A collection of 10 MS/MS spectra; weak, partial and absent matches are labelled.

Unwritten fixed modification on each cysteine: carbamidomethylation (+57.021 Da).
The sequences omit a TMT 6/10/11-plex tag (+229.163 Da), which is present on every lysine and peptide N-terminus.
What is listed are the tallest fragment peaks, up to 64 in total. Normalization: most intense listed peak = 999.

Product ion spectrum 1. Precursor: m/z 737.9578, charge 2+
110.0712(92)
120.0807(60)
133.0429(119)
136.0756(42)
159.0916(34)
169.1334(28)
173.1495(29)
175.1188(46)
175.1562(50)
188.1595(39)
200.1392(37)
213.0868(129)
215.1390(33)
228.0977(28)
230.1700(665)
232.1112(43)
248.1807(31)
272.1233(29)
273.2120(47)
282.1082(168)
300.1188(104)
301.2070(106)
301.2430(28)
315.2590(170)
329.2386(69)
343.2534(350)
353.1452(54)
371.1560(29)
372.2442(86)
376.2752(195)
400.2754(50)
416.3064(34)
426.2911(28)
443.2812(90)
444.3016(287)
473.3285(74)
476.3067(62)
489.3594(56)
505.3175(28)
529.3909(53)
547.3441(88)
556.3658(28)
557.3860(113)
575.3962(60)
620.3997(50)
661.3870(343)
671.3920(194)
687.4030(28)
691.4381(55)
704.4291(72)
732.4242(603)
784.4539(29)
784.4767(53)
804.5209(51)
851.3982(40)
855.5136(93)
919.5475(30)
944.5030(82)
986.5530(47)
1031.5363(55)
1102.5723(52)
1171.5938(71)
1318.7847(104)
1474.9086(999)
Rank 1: AAALDIAMIK
Conf.: 99%
Chemical formula: C61[13C]8H121N13[15N]2O17S
Theoretical neutral mass: 1473.8995 Da
Share of listed intensity explained: 40%
Protein: Acyl-CoA dehydrogenase family member 10 (ACAD10, Q6JQN1)
Assigned peaks:
110.0712(92) ?
120.0807(60) ?
133.0429(119) ?
136.0756(42) ?
159.0916(34) ?
169.1334(28) ?
173.1495(29) ?
175.1188(46) ?
175.1562(50) ?
188.1595(39) ?
200.1392(37) ?
213.0868(129) ?
215.1390(33) ?
228.0977(28) ?
230.1700(665) cleaved tag
232.1112(43) ?
248.1807(31) ?
272.1233(29) ?
273.2120(47) a1
282.1082(168) ?
300.1188(104) ?
301.2070(106) b1
301.2430(28) ?
315.2590(170) ?
329.2386(69) ?
343.2534(350) ?
353.1452(54) ?
371.1560(29) ?
372.2442(86) b2
376.2752(195) y1
400.2754(50) ?
416.3064(34) ?
426.2911(28) ?
443.2812(90) b3
444.3016(287) ?
473.3285(74) ?
476.3067(62) ?
489.3594(56) y2
505.3175(28) ?
529.3909(53) ?
547.3441(88) ?
556.3658(28) b4
557.3860(113) ?
575.3962(60) ?
620.3997(50) y3
661.3870(343) ?
671.3920(194) b5
687.4030(28) ?
691.4381(55) y4
704.4291(72) ?
732.4242(603) ?
784.4539(29) ?
784.4767(53) b6
804.5209(51) y5
851.3982(40) ?
855.5136(93) b7
919.5475(30) y6
944.5030(82) ?
986.5530(47) b8
1031.5363(55) ?
1102.5723(52) ?
1171.5938(71) ?
1318.7847(104) ?
1474.9086(999) parent

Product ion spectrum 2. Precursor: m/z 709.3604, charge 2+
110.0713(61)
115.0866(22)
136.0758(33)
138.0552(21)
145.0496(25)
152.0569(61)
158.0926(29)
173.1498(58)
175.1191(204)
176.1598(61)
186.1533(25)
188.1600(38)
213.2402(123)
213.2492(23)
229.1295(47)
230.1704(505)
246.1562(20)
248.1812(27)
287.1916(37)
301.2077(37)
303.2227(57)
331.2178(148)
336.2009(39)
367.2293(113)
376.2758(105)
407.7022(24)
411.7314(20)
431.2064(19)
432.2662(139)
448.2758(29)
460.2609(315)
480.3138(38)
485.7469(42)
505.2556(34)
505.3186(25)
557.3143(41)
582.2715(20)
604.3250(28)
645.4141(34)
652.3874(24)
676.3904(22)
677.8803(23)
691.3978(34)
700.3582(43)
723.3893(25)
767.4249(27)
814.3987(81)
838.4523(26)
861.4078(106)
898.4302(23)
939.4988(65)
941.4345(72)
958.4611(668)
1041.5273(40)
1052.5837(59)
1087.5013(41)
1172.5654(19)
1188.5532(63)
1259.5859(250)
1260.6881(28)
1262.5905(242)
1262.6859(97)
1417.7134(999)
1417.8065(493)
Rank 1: TEPPCVGAMAR
Conf.: 99%
Chemical formula: C56[13C]4H101N16[15N]O18S2
Theoretical neutral mass: 1416.7056 Da
Share of listed intensity explained: 58%
Protein: Beta/gamma crystallin domain-containing protein 2 (CRYBG2, Q8N1P7)
Assigned peaks:
110.0713(61) ?
115.0866(22) ?
136.0758(33) ?
138.0552(21) ?
145.0496(25) ?
152.0569(61) ?
158.0926(29) y1-NH3
173.1498(58) ?
175.1191(204) y1
176.1598(61) ?
186.1533(25) ?
188.1600(38) ?
213.2402(123) ?
213.2492(23) ?
229.1295(47) y2-NH3
230.1704(505) cleaved tag
246.1562(20) y2
248.1812(27) ?
287.1916(37) ?
301.2077(37) ?
303.2227(57) a1
331.2178(148) b1
336.2009(39) ?
367.2293(113) ?
376.2758(105) ?
407.7022(24) ?
411.7314(20) ?
431.2064(19) y8++
432.2662(139) a2
448.2758(29) ?
460.2609(315) b2
480.3138(38) ?
485.7469(42) ?
505.2556(34) y5
505.3186(25) ?
557.3143(41) b3
582.2715(20) PPCVGA internal
604.3250(28) y6
645.4141(34) ?
652.3874(24) ?
676.3904(22) ?
677.8803(23) ?
691.3978(34) ?
700.3582(43) parent-H2O++
723.3893(25) ?
767.4249(27) ?
814.3987(81) b5
838.4523(26) ?
861.4078(106) y8
898.4302(23) ?
939.4988(65) ?
941.4345(72) y9-NH3
958.4611(668) y9
1041.5273(40) b8
1052.5837(59) ?
1087.5013(41) y10
1172.5654(19) b9
1188.5532(63) ?
1259.5859(250) ?
1260.6881(28) ?
1262.5905(242) ?
1262.6859(97) ?
1417.7134(999) parent
1417.8065(493) ?

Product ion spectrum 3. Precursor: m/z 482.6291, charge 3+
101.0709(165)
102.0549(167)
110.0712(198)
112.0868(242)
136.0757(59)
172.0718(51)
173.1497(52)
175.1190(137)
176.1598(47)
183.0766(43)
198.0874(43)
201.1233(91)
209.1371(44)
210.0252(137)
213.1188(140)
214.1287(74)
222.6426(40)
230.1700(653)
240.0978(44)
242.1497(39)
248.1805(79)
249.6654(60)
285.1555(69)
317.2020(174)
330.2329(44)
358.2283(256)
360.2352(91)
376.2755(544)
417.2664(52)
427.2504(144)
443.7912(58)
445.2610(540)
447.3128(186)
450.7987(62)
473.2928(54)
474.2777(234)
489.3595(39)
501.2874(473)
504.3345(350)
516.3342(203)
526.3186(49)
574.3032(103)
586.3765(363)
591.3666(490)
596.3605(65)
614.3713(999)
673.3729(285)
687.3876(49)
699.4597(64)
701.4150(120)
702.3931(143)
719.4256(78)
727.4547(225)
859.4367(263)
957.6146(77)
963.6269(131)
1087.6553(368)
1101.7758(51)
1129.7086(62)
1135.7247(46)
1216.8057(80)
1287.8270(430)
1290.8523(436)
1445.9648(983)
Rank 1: SPSLLQSGAK
Conf.: 99%
Chemical formula: C58[13C]8H114N14[15N]2O19
Theoretical neutral mass: 1444.8655 Da
Share of listed intensity explained: 42%
Protein: Myb-binding protein 1A (MYBBP1A, Q9BQG0)
Assigned peaks:
101.0709(165) immonium Q
102.0549(167) ?
110.0712(198) ?
112.0868(242) ?
136.0757(59) ?
172.0718(51) ?
173.1497(52) ?
175.1190(137) ?
176.1598(47) ?
183.0766(43) ?
198.0874(43) ?
201.1233(91) ?
209.1371(44) ?
210.0252(137) ?
213.1188(140) ?
214.1287(74) ?
222.6426(40) ?
230.1700(653) cleaved tag
240.0978(44) ?
242.1497(39) ?
248.1805(79) ?
249.6654(60) ?
285.1555(69) ?
317.2020(174) b1
330.2329(44) ?
358.2283(256) ?
360.2352(91) ?
376.2755(544) y1
417.2664(52) ?
427.2504(144) ?
443.7912(58) ?
445.2610(540) ?
447.3128(186) y2
450.7987(62) ?
473.2928(54) ?
474.2777(234) ?
489.3595(39) ?
501.2874(473) b3
504.3345(350) y3
516.3342(203) ?
526.3186(49) ?
574.3032(103) ?
586.3765(363) a4
591.3666(490) y4
596.3605(65) b4-H2O
614.3713(999) b4
673.3729(285) ?
687.3876(49) ?
699.4597(64) a5
701.4150(120) y5-H2O
702.3931(143) y5-NH3
719.4256(78) y5
727.4547(225) b5
859.4367(263) ?
957.6146(77) ?
963.6269(131) ?
1087.6553(368) ?
1101.7758(51) ?
1129.7086(62) ?
1135.7247(46) ?
1216.8057(80) ?
1287.8270(430) ?
1290.8523(436) ?
1445.9648(983) ?

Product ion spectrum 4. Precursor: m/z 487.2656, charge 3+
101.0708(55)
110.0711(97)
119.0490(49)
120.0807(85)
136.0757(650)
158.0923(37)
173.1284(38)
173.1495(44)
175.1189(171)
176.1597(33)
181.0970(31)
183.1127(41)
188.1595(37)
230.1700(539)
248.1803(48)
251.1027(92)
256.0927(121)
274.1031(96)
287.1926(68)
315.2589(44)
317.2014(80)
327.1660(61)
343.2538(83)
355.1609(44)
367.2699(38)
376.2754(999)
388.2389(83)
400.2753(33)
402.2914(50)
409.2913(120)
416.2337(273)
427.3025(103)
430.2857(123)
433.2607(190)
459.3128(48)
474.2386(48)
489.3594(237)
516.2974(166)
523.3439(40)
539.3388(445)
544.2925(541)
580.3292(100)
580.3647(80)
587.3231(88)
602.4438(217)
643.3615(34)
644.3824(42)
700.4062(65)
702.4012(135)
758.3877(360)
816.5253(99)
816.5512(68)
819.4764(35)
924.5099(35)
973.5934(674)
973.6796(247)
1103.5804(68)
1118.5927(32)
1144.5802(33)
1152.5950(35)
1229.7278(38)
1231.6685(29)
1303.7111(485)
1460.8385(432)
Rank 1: GLDQDYYK
Conf.: 99%
Chemical formula: C61[13C]8H104N12[15N]2O20
Theoretical neutral mass: 1458.7760 Da
Share of listed intensity explained: 34%
Protein: Protein sel-1 homolog 2 (SEL1L2, Q5TEA6)
Assigned peaks:
101.0708(55) immonium Q
110.0711(97) ?
119.0490(49) ?
120.0807(85) ?
136.0757(650) immonium Y
158.0923(37) ?
173.1284(38) ?
173.1495(44) ?
175.1189(171) ?
176.1597(33) ?
181.0970(31) ?
183.1127(41) ?
188.1595(37) ?
230.1700(539) cleaved tag
248.1803(48) ?
251.1027(92) ?
256.0927(121) ?
274.1031(96) ?
287.1926(68) b1
315.2589(44) ?
317.2014(80) ?
327.1660(61) ?
343.2538(83) ?
355.1609(44) ?
367.2699(38) ?
376.2754(999) y1
388.2389(83) ?
400.2753(33) b2
402.2914(50) ?
409.2913(120) ?
416.2337(273) ?
427.3025(103) ?
430.2857(123) ?
433.2607(190) ?
459.3128(48) ?
474.2386(48) ?
489.3594(237) ?
516.2974(166) ?
523.3439(40) ?
539.3388(445) y2
544.2925(541) ?
580.3292(100) ?
580.3647(80) ?
587.3231(88) ?
602.4438(217) ?
643.3615(34) b4
644.3824(42) ?
700.4062(65) ?
702.4012(135) y3
758.3877(360) b5
816.5253(99) ?
816.5512(68) ?
819.4764(35) ?
924.5099(35) ?
973.5934(674) ?
973.6796(247) ?
1103.5804(68) ?
1118.5927(32) ?
1144.5802(33) ?
1152.5950(35) ?
1229.7278(38) ?
1231.6685(29) ?
1303.7111(485) ?
1460.8385(432) ?

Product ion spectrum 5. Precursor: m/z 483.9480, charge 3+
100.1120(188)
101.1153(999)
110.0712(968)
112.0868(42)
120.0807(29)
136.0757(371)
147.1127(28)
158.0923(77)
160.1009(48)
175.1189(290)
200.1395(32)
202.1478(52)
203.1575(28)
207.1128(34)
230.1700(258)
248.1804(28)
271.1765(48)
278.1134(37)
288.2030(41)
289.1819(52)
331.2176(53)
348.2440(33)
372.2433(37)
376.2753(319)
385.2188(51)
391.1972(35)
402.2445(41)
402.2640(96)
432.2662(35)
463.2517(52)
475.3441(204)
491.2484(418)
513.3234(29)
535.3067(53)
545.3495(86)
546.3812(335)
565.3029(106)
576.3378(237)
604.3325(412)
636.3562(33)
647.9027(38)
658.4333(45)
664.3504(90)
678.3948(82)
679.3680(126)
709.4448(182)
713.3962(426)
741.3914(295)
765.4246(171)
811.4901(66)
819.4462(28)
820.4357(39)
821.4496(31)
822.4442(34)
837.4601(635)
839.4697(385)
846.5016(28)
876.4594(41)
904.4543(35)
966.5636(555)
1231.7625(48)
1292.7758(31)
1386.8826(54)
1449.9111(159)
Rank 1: TCLHYAVK
Conf.: 99%
Chemical formula: C60[13C]8H110N14[15N]2O16S
Theoretical neutral mass: 1448.8216 Da
Share of listed intensity explained: 47%
Protein: Ankyrin repeat domain-containing protein 22 (ANKRD22, Q5VYY1)
Assigned peaks:
100.1120(188) ?
101.1153(999) ?
110.0712(968) immonium H
112.0868(42) ?
120.0807(29) ?
136.0757(371) immonium Y
147.1127(28) ?
158.0923(77) ?
160.1009(48) ?
175.1189(290) ?
200.1395(32) ?
202.1478(52) ?
203.1575(28) ?
207.1128(34) ?
230.1700(258) cleaved tag
248.1804(28) ?
271.1765(48) ?
278.1134(37) ?
288.2030(41) ?
289.1819(52) ?
331.2176(53) b1
348.2440(33) ?
372.2433(37) ?
376.2753(319) y1
385.2188(51) ?
391.1972(35) ?
402.2445(41) ?
402.2640(96) ?
432.2662(35) ?
463.2517(52) a2
475.3441(204) y2
491.2484(418) b2
513.3234(29) ?
535.3067(53) ?
545.3495(86) ?
546.3812(335) y3
565.3029(106) ?
576.3378(237) a3
604.3325(412) b3
636.3562(33) ?
647.9027(38) ?
658.4333(45) ?
664.3504(90) ?
678.3948(82) ?
679.3680(126) ?
709.4448(182) y4
713.3962(426) a4
741.3914(295) b4
765.4246(171) ?
811.4901(66) ?
819.4462(28) ?
820.4357(39) ?
821.4496(31) ?
822.4442(34) ?
837.4601(635) ?
839.4697(385) ?
846.5016(28) y5
876.4594(41) a5
904.4543(35) b5
966.5636(555) ?
1231.7625(48) ?
1292.7758(31) ?
1386.8826(54) ?
1449.9111(159) ?

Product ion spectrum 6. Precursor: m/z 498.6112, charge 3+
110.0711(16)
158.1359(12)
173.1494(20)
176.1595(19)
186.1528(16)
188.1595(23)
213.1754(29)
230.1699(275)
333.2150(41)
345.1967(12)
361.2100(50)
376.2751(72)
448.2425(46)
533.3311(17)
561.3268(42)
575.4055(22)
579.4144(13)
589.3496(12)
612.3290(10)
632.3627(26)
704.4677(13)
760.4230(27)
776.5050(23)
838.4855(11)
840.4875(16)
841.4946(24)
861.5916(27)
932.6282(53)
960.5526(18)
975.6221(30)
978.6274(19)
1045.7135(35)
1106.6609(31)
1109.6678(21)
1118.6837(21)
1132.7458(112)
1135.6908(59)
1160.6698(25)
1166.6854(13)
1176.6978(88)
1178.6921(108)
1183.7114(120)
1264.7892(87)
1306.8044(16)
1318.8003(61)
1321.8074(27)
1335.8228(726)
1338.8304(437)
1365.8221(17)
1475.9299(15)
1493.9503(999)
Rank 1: DTGHIYAMK
Conf.: 50%
Assigned peaks:
110.0711(16) immonium H
158.1359(12) ?
173.1494(20) ?
176.1595(19) ?
186.1528(16) ?
188.1595(23) ?
213.1754(29) ?
230.1699(275) cleaved tag
333.2150(41) ?
345.1967(12) b1
361.2100(50) ?
376.2751(72) y1
448.2425(46) ?
533.3311(17) ?
561.3268(42) y3-NH3
575.4055(22) ?
579.4144(13) ?
589.3496(12) ?
612.3290(10) ?
632.3627(26) ?
704.4677(13) ?
760.4230(27) ?
776.5050(23) ?
838.4855(11) ?
840.4875(16) ?
841.4946(24) ?
861.5916(27) ?
932.6282(53) ?
960.5526(18) ?
975.6221(30) ?
978.6274(19) ?
1045.7135(35) ?
1106.6609(31) ?
1109.6678(21) ?
1118.6837(21) ?
1132.7458(112) ?
1135.6908(59) ?
1160.6698(25) ?
1166.6854(13) ?
1176.6978(88) ?
1178.6921(108) ?
1183.7114(120) ?
1264.7892(87) ?
1306.8044(16) ?
1318.8003(61) ?
1321.8074(27) ?
1335.8228(726) ?
1338.8304(437) ?
1365.8221(17) ?
1475.9299(15) ?
1493.9503(999) ?

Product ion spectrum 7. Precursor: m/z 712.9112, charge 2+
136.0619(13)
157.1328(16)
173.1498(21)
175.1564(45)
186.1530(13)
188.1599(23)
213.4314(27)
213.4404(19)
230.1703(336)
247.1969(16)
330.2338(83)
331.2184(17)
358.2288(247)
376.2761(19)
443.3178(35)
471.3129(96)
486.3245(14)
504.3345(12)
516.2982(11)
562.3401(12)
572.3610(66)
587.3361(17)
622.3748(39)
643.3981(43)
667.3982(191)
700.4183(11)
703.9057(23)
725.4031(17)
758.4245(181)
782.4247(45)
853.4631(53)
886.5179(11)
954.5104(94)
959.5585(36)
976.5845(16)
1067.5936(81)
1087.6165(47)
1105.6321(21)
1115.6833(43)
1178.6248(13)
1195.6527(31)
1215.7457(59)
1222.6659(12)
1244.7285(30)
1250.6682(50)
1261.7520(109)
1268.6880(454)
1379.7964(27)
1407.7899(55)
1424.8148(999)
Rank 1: TANAIYGEK
Conf.: 90%
Chemical formula: C58[13C]8H107N13[15N]2O19
Theoretical neutral mass: 1423.8077 Da
Share of listed intensity explained: 37%
Protein: Serpin B10 (SERPINB10, P48595)
Assigned peaks:
136.0619(13) ?
157.1328(16) ?
173.1498(21) ?
175.1564(45) ?
186.1530(13) ?
188.1599(23) ?
213.4314(27) ?
213.4404(19) ?
230.1703(336) cleaved tag
247.1969(16) ?
330.2338(83) ?
331.2184(17) b1
358.2288(247) ?
376.2761(19) y1
443.3178(35) ?
471.3129(96) ?
486.3245(14) ?
504.3345(12) ?
516.2982(11) b3
562.3401(12) y3
572.3610(66) ?
587.3361(17) b4
622.3748(39) ?
643.3981(43) ?
667.3982(191) ?
700.4183(11) b5
703.9057(23) parent-H2O++
725.4031(17) y4
758.4245(181) ?
782.4247(45) ?
853.4631(53) ?
886.5179(11) ?
954.5104(94) ?
959.5585(36) ?
976.5845(16) ?
1067.5936(81) ?
1087.6165(47) ?
1105.6321(21) ?
1115.6833(43) ?
1178.6248(13) ?
1195.6527(31) ?
1215.7457(59) ?
1222.6659(12) ?
1244.7285(30) ?
1250.6682(50) ?
1261.7520(109) ?
1268.6880(454) ?
1379.7964(27) ?
1407.7899(55) ?
1424.8148(999) parent

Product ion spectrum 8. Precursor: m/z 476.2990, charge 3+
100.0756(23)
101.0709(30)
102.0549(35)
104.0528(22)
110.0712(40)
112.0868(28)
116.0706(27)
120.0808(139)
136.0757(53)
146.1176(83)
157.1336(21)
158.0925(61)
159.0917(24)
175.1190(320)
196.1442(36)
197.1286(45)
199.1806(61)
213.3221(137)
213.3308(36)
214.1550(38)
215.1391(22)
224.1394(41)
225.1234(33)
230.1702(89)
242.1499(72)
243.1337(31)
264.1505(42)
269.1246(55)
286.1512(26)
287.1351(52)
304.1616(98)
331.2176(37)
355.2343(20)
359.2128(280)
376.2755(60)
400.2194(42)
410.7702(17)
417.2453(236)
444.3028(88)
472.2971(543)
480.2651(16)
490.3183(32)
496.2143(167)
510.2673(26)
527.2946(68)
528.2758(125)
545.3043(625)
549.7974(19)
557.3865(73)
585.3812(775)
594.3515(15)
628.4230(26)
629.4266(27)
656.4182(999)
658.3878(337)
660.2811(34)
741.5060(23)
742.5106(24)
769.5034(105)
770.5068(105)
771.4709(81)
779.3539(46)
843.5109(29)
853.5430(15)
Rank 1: ELLALIQLER
Conf.: 99%
Chemical formula: C62[13C]4H116N15[15N]O18
Theoretical neutral mass: 1425.8758 Da
Share of listed intensity explained: 80%
Protein: Extracellular matrix protein 1 (ECM1, Q16610)
Assigned peaks:
100.0756(23) ?
101.0709(30) immonium Q
102.0549(35) immonium E
104.0528(22) ?
110.0712(40) ?
112.0868(28) immonium R-NH3
116.0706(27) ?
120.0808(139) ?
136.0757(53) ?
146.1176(83) ?
157.1336(21) ?
158.0925(61) y1-NH3
159.0917(24) ?
175.1190(320) y1
196.1442(36) ?
197.1286(45) ?
199.1806(61) ?
213.3221(137) ?
213.3308(36) ?
214.1550(38) IQ-CO internal
215.1391(22) LE-CO internal
224.1394(41) ?
225.1234(33) LE-H2O internal
230.1702(89) cleaved tag
242.1499(72) IQ internal
243.1337(31) LE internal
264.1505(42) y4-H2O++
269.1246(55) ?
286.1512(26) y2-H2O
287.1351(52) y2-NH3
304.1616(98) y2
331.2176(37) a1
355.2343(20) LIQ internal
359.2128(280) b1
376.2755(60) ?
400.2194(42) y3-NH3
410.7702(17) ?
417.2453(236) y3
444.3028(88) a2
472.2971(543) b2
480.2651(16) ?
490.3183(32) ?
496.2143(167) ?
510.2673(26) ?
527.2946(68) y4-H2O
528.2758(125) y4-NH3
545.3043(625) y4
549.7974(19) ?
557.3865(73) a3
585.3812(775) b3
594.3515(15) ?
628.4230(26) a4
629.4266(27) ?
656.4182(999) b4
658.3878(337) y5
660.2811(34) ?
741.5060(23) a5
742.5106(24) ?
769.5034(105) b5
770.5068(105) b5 isotope
771.4709(81) y6
779.3539(46) ?
843.5109(29) ?
853.5430(15) ?

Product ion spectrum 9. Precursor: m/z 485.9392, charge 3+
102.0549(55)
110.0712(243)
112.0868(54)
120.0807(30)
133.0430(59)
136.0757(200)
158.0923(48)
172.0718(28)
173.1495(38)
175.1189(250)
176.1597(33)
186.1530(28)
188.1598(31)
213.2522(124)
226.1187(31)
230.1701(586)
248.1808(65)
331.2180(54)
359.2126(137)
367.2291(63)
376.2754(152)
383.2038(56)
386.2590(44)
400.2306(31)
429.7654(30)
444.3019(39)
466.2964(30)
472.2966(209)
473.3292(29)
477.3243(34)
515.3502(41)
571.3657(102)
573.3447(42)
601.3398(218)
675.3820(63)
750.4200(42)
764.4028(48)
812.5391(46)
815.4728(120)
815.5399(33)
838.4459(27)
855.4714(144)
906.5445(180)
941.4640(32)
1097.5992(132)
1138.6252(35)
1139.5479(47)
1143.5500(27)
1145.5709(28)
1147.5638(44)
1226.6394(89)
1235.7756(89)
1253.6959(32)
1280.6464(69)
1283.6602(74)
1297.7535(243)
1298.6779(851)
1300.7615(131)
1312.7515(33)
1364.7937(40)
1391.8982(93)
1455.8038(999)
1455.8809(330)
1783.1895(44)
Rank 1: ELEYCKR
Conf.: 95%
Chemical formula: C58[13C]8H108N14[15N]2O18S
Theoretical neutral mass: 1454.7957 Da
Share of listed intensity explained: 46%
Protein: Protein POF1B (POF1B, Q8WVV4)
Assigned peaks:
102.0549(55) immonium E
110.0712(243) ?
112.0868(54) immonium R-NH3
120.0807(30) ?
133.0430(59) immonium C(cam)
136.0757(200) immonium Y
158.0923(48) y1-NH3
172.0718(28) ?
173.1495(38) ?
175.1189(250) y1
176.1597(33) ?
186.1530(28) ?
188.1598(31) ?
213.2522(124) ?
226.1187(31) ?
230.1701(586) cleaved tag
248.1808(65) ?
331.2180(54) a1
359.2126(137) b1
367.2291(63) ?
376.2754(152) ?
383.2038(56) ?
386.2590(44) ?
400.2306(31) ?
429.7654(30) ?
444.3019(39) a2
466.2964(30) ?
472.2966(209) b2
473.3292(29) ?
477.3243(34) ?
515.3502(41) y2-NH3
571.3657(102) ?
573.3447(42) a3
601.3398(218) b3
675.3820(63) y3-NH3
750.4200(42) ?
764.4028(48) b4
812.5391(46) ?
815.4728(120) ?
815.5399(33) ?
838.4459(27) y4-NH3
855.4714(144) y4
906.5445(180) ?
941.4640(32) ?
1097.5992(132) y6
1138.6252(35) ?
1139.5479(47) ?
1143.5500(27) ?
1145.5709(28) ?
1147.5638(44) ?
1226.6394(89) ?
1235.7756(89) ?
1253.6959(32) ?
1280.6464(69) ?
1283.6602(74) ?
1297.7535(243) ?
1298.6779(851) ?
1300.7615(131) ?
1312.7515(33) ?
1364.7937(40) ?
1391.8982(93) ?
1455.8038(999) parent
1455.8809(330) ?
1783.1895(44) ?

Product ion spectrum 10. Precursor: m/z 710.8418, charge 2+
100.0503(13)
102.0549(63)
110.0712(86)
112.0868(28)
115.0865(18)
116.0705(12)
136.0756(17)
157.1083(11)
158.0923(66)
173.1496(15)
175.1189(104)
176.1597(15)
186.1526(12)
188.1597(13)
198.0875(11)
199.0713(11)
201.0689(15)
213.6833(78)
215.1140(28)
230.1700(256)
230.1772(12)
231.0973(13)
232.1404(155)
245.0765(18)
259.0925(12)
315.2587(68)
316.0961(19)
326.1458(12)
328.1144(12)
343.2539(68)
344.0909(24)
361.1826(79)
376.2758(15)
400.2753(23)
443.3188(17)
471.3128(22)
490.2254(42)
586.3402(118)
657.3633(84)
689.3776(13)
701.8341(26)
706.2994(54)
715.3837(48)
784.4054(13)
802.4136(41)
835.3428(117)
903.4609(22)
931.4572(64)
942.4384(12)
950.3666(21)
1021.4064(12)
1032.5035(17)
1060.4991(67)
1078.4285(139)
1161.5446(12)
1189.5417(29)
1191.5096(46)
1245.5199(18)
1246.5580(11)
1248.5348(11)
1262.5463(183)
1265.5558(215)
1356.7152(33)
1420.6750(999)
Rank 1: LGADESEEEGR
Conf.: 99%
Chemical formula: C54[13C]4H94N15[15N]O25
Theoretical neutral mass: 1419.6681 Da
Share of listed intensity explained: 73%
Protein: Nardilysin (NRDC, O43847)
Assigned peaks:
100.0503(13) ?
102.0549(63) immonium E
110.0712(86) ?
112.0868(28) immonium R-NH3
115.0865(18) ?
116.0705(12) ?
136.0756(17) ?
157.1083(11) y1-H2O
158.0923(66) y1-NH3
173.1496(15) ?
175.1189(104) y1
176.1597(15) ?
186.1526(12) ?
188.1597(13) ?
198.0875(11) ?
199.0713(11) ?
201.0689(15) ?
213.6833(78) ?
215.1140(28) y2-NH3
230.1700(256) cleaved tag
230.1772(12) ?
231.0973(13) ?
232.1404(155) y2
245.0765(18) ?
259.0925(12) ?
315.2587(68) a1
316.0961(19) ?
326.1458(12) ?
328.1144(12) ?
343.2539(68) b1
344.0909(24) ?
361.1826(79) y3
376.2758(15) ?
400.2753(23) b2
443.3188(17) a3
471.3128(22) b3
490.2254(42) y4
586.3402(118) b4
657.3633(84) ?
689.3776(13) ?
701.8341(26) parent-H2O++
706.2994(54) y6
715.3837(48) b5
784.4054(13) b6-H2O
802.4136(41) b6
835.3428(117) y7
903.4609(22) a7
931.4572(64) b7
942.4384(12) ?
950.3666(21) y8
1021.4064(12) y9
1032.5035(17) a8
1060.4991(67) b8
1078.4285(139) y10
1161.5446(12) a9
1189.5417(29) b9
1191.5096(46) ?
1245.5199(18) ?
1246.5580(11) b10
1248.5348(11) ?
1262.5463(183) ?
1265.5558(215) ?
1356.7152(33) ?
1420.6750(999) parent

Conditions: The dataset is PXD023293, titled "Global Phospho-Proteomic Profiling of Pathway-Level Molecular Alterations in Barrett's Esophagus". The sample under study is from Homo sapiens. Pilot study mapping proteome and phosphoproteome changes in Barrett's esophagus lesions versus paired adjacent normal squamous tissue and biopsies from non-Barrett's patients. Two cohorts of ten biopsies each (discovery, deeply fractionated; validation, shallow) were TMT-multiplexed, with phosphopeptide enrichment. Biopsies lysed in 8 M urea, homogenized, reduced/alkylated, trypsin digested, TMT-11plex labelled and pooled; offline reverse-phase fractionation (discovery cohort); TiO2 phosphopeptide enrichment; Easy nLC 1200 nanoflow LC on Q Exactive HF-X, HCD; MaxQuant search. Cleavage enzyme: trypsin. The mass spectrometer was Q Exactive HF-X. Fragment m/z values are singly charged equivalents where a charge could be assigned, and as recorded otherwise.